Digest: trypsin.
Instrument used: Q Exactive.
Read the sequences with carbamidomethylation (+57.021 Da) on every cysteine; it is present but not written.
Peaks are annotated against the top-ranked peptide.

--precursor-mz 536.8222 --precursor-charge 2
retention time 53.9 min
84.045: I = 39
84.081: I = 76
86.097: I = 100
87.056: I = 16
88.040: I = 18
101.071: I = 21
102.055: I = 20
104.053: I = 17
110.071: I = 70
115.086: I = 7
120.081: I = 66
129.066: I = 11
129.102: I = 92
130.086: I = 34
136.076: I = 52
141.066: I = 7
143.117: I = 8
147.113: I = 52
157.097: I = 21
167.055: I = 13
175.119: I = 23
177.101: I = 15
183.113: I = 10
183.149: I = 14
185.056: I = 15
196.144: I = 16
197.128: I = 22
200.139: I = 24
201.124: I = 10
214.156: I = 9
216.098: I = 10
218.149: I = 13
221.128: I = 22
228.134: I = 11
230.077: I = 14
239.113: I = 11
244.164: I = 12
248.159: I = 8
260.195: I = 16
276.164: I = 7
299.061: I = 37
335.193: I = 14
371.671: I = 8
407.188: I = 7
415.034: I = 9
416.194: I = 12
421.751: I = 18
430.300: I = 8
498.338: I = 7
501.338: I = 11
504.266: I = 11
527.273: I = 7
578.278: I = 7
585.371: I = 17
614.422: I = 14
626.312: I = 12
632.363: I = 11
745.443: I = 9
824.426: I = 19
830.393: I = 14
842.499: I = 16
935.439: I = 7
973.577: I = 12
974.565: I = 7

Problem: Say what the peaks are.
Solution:
147.113: y1 +K
218.149: y2 +A
430.300: y4 +LV
501.338: y5 +A
614.422: y6 +L
973.577: y10
157.097: b2 +VG
130.086: y1-NH3
200.139: y2-H2O
201.124: y2-NH3
626.312: b7-NH3
129.102: a2
84.045: imm. Q-NH3
84.081: imm. K-NH3
86.097: imm. L/I
101.071: imm. Q

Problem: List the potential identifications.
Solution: VGSSQLALVAK
P(correct): 0.99

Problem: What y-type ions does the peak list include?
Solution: y1, y2, y4, y5, y6 and y10.

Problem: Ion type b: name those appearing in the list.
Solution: b2.